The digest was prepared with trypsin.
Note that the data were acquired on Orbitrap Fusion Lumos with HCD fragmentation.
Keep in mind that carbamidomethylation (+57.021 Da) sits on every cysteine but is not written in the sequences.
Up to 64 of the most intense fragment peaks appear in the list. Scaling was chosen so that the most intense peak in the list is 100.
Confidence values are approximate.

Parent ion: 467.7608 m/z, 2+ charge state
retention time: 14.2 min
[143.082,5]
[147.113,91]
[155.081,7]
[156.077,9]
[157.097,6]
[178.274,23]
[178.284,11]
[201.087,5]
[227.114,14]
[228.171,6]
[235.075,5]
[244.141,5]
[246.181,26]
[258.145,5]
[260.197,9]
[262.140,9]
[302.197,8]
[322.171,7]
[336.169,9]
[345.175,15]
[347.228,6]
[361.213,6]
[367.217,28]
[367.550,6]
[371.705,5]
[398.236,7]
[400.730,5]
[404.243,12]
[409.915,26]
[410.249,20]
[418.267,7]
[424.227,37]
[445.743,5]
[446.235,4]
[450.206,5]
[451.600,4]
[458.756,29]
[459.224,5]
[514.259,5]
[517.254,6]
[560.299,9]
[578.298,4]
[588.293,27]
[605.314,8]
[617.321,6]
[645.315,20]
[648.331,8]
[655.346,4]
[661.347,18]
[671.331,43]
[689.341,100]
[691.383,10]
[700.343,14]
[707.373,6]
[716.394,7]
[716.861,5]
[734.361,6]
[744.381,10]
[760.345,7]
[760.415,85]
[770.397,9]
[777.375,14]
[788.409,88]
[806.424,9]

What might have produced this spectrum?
{"SRICATVK": "99%"}

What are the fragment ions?
y1 147.113
b2-NH3 227.114
y2-H2O 228.171
b2 244.141
y2 246.181
b6-H2O^2 336.169
b6^2 345.175
y3 347.228
y4 418.267
p-H2O^2 458.756
b4 517.254
a5 560.299
y5 578.298
b5 588.293
a6 661.347
b6-H2O 671.331
b6 689.341
y6 691.383
a7 760.415
b7-H2O 770.397
b7 788.409